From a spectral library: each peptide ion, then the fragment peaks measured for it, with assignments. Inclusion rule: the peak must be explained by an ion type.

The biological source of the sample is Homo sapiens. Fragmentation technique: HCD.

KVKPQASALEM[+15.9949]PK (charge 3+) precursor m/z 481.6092
129.103 100 y1-18
130.088 9 y1-17
147.115 14 y1
226.158 15 y2-18
244.168 52 y2
297.160 12 PQA internal
391.211 15 y3
475.933 23 p-17(3+)
520.246 21 y4
544.278 58 y10(2+)
633.335 58 y5
640.375 17 y6-64
704.373 40 y6
727.406 19 y7-64
791.400 44 y7
862.441 21 y8
P(correct): 99%

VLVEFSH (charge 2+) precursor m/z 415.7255
110.072 15 imm(H)
120.082 5 imm(F)
156.078 59 y1
185.166 100 a2
201.124 5 VE-28 internal
211.109 2 VE-18 internal
213.161 42 b2
225.100 14 y2-18
229.120 11 VE internal
235.109 2 FS internal
243.110 37 y2
312.229 1 b3
342.205 2 LVE internal
372.170 4 y3-18
376.190 4 VEF internal
390.179 28 y3
463.222 2 VEFS internal
501.213 17 y4-18
519.223 25 y4
600.281 6 y5-18
618.292 63 y5
713.370 1 y6-18
731.377 13 y6
P(correct): 99%

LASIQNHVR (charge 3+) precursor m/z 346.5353
131.082 2 AS-28 internal
157.134 42 a2
159.077 3 AS internal
173.129 33 SI-28 internal
175.120 13 y1
185.130 24 b2
201.124 8 SI internal
244.167 2 a3
254.150 6 b3-18
274.189 8 y2
318.667 13 y5-17(2+)
327.178 15 y5(2+)
340.531 6 p-18(3+)
383.722 22 y6(2+)
411.248 7 y3
418.233 2 y7-18(2+)
418.725 9 y7-17(2+)
427.238 100 y7(2+)
453.752 19 y8-18(2+)
462.757 92 y8(2+)
525.293 26 y4
636.326 8 y5-17
653.351 51 y5
766.436 5 y6
P(correct): 99%

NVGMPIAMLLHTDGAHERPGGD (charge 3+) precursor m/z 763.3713
110.072 6 imm(H)
183.150 15 PI-28 internal
186.124 75 a2
197.093 12 b2-17
211.144 11 PI internal
212.103 6 PGG internal
214.119 100 b2
254.114 8 b3-17
271.140 76 b3
282.181 22 PIA internal
316.168 3 IAM internal
345.141 6 y4
374.184 3 a4
402.181 3 b4
413.223 15 MPIA internal
448.207 2 y9(2+)
501.241 12 y5
526.307 17 PIAML internal
624.773 8 y12(2+)
639.390 9 PIAMLL internal
681.316 3 y13(2+)
737.854 7 y14(2+)
767.346 10 y7
803.382 12 y15(2+)
830.385 3 y16-17(2+)
838.895 19 y16(2+)
886.442 3 y17-18(2+)
895.406 37 y9
934.958 14 y18-18(2+)
943.964 87 y18(2+)
1009.495 3 y19(2+)
1010.436 10 y10
1028.996 6 y20-18(2+)
1037.998 40 y20(2+)
1111.474 26 y11
1230.529 3 y12-18
1248.537 34 y12
1343.615 2 y13-18
1361.622 17 y13
1474.701 7 y14
1676.774 6 y16
P(correct): 99%

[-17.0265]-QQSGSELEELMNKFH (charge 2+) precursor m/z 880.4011
110.072 39 imm(H)
156.077 100 y1
240.098 13 b2
285.135 11 y2-18
303.145 42 y2
309.119 10 b3-18
327.129 11 b3
366.141 38 b4-18
374.184 7 MNK internal
384.151 43 b4
390.215 6 NKF internal
431.240 25 y3
453.172 35 b5-18
471.184 24 b5
487.269 6 LMNK internal
521.253 10 MNKF internal
528.255 7 y4-17
545.283 48 y4
582.215 66 b6-18
600.226 34 b6
645.316 6 y10(2+)
676.323 62 y5
688.830 5 y11(2+)
695.297 19 b7-18
713.309 39 b7
717.341 11 y12(2+)
760.855 14 y13(2+)
789.406 44 y6
824.340 8 b8-18
842.352 22 b8
871.395 32 p-18(2+)
871.894 41 p-17(2+)
900.439 11 y7-18
918.451 51 y7
953.378 7 b9-18
971.394 25 b9
1029.472 10 y8-18
1047.492 49 y8
1084.477 22 b10
1160.577 34 y9
1215.512 7 b11
1289.616 10 y10
1586.719 5 b14-18
1587.696 7 b14-17
1604.728 32 b14
P(correct): 99%

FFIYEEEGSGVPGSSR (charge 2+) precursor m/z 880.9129
112.087 1 imm(R-17)
120.082 25 imm(F)
136.077 6 imm(Y)
155.082 2 PG internal
158.093 1 y1-17
175.120 6 y1
233.166 1 FI-28 internal
241.083 3 EE-18 internal
242.115 3 PGS internal
249.161 3 IY-28 internal
259.094 1 EE internal
261.161 1 FI internal
262.152 2 y2
265.120 2 YE-28 internal
267.151 28 a2
277.156 2 IY internal
293.114 7 YE internal
295.146 24 b2
329.148 1 PGSS internal
349.188 2 y3
406.211 3 y4
408.231 3 b3
422.158 3 YEE internal
485.248 5 y5-18
486.234 8 y5-17
503.260 100 y5
602.332 5 y6
659.351 13 y7
746.383 6 y8
785.389 2 y9-18
803.404 19 y9
914.437 2 y10-18
932.448 9 y10
1043.478 2 y11-18
1061.490 8 y11
1190.533 4 y12
1353.602 4 y13
P(correct): 99%